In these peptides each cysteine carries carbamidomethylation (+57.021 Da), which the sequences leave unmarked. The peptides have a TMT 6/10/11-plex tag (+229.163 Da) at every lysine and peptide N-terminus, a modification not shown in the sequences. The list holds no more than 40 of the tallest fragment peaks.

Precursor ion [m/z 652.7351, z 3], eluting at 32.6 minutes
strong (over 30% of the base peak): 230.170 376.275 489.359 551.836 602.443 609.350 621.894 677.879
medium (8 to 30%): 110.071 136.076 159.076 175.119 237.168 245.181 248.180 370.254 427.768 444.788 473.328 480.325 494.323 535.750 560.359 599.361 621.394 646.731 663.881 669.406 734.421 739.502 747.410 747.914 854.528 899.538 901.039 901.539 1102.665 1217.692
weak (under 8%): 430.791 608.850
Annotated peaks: 376.275 -> y1+; 489.359 -> y2+; 245.181 -> y2++; 602.443 -> y3+; 739.502 -> y4+; 370.254 -> y4++; 854.528 -> y5+; 427.768 -> y5++; 444.788 -> b4++; 494.323 -> b5++; 1102.665 -> b6+; 551.836 -> b6++; 1217.692 -> b7+; 609.350 -> b7++; 677.879 -> b8++; 734.421 -> b9++; 646.731 -> p-H2O+++; 110.071 -> Imm-H; 230.170 -> intact tag
Proposed peptide: KGPFVDDHLIK - 0.99
Modifications: only the fixed ones | Chemical formula: C83[13C]12H153N18[15N]3O22 | Monoisotopic mass: 1955.1813 Da | Intensity explained: 64% | Backbone bonds with an ion: 7 of 10 | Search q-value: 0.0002 | From protein: Small ribosomal subunit protein uS19 (rpsS, A0A6P1ZCM3) | Position in protein: 7-17 | Species: Oceanidesulfovibrio marinus | Measured neutral mass: 1955.183 Da | Stretches of unproven order: K1-F4

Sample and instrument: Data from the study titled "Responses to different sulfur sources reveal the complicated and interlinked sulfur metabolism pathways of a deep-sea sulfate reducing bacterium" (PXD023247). The sample was prepared from Oceanidesulfovibrio marinus. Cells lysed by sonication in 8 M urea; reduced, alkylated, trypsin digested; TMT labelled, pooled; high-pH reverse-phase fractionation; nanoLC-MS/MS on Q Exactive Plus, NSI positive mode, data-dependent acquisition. Protease: trypsin. Recorded with HCD fragmentation (instrument: Q Exactive Plus).